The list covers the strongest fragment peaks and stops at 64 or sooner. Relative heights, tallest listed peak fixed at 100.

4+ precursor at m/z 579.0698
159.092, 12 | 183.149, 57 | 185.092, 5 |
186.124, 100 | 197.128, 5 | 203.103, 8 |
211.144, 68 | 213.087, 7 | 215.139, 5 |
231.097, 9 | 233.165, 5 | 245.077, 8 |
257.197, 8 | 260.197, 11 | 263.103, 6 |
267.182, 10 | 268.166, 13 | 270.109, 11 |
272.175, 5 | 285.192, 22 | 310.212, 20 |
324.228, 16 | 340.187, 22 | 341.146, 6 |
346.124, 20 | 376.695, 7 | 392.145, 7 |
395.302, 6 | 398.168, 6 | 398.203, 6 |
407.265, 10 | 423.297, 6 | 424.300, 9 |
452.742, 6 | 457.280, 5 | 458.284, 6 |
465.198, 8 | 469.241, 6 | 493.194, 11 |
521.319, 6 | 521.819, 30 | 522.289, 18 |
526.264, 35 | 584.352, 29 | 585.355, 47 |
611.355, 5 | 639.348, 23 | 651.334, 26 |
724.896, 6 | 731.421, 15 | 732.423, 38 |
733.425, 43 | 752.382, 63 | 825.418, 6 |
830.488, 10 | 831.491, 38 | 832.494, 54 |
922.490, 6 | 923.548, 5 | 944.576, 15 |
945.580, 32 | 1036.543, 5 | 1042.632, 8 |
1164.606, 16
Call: K[Carbamidomethyl]VPLEWIKPDGAGLTEDFIK
ID confidence: likely, 65%
Other possibilities: [Carbamidomethyl]-KVPLEWIKPDGAGLTEDFIK, unlikely, 25%
From protein: Pyrophosphate--fructose 6-phosphate 1-phosphotransferase (pfp, A3DCA6); Taxon: Acetivibrio thermocellus; Measured neutral mass: 2312.250 Da
Identified fragments (top candidate):
159.092,imm. W
257.197,a2
260.197,y2
267.182,b2-18
268.166,b2-17
285.192,b2
376.695,y6^2+
407.265,y3
452.742,y8-18^2+
522.289,y4
651.334,y5
724.896,b13^2+
752.382,y6
922.490,y8

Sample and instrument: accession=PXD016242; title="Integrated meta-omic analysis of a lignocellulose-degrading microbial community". Recorded for this sample: organism: SEM1b microbial consortium (Ruminiclostridium thermocellum, Coprothermobacter proteolyticus, Methanothermobacter thermautotrophicus and others); material: cells from culture; medium: spruce cellulose medium; time: 38 h. Digest: trypsin. The fragmentation method was HCD, and the measurements were made on Q Exactive.